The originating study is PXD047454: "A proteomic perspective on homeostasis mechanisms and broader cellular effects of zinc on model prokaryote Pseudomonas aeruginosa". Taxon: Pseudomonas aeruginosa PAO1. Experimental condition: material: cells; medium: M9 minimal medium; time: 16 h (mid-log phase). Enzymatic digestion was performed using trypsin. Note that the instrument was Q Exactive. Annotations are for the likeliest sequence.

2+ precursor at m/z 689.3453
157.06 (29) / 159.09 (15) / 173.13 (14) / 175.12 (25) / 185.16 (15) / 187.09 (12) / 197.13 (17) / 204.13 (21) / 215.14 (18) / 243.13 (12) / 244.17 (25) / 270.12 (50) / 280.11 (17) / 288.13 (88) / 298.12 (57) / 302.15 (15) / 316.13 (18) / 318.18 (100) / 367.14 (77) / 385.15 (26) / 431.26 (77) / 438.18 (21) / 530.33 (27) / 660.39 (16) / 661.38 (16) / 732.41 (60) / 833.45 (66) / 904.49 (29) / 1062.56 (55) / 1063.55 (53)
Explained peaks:
* 204.13 = y2 +GK
* 318.18 = y3 +N
* 431.26 = y4 +I
* 530.33 = y5 +V
* 732.41 = y7 +AM
* 833.45 = y8 +T
* 904.49 = y9 +A
* 1062.56 = y11 +SA
* 316.13 = b2 +EW
* 298.12 = b2-H2O
* 385.15 = b3-H2O
* 288.13 = a2
* 302.15 = AMV internal
* 159.09 = Imm-W
Ranking:
1. EWSAATAMVINGK	0.99
Mods: none; Monoisotopic mass: 1376.6758 Da; Precursor error: +0.2 ppm; Explained intensity: 61%; Backbone bonds with an ion: 8 of 12; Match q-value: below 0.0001; Protein: Probable sugar-binding periplasmic protein (PA3190, Q9HZ48); Residues: 247-259; Organism: Pseudomonas aeruginosa; Stretches of unproven order: E1-W2, S3-A4, A7-M8, G12-K13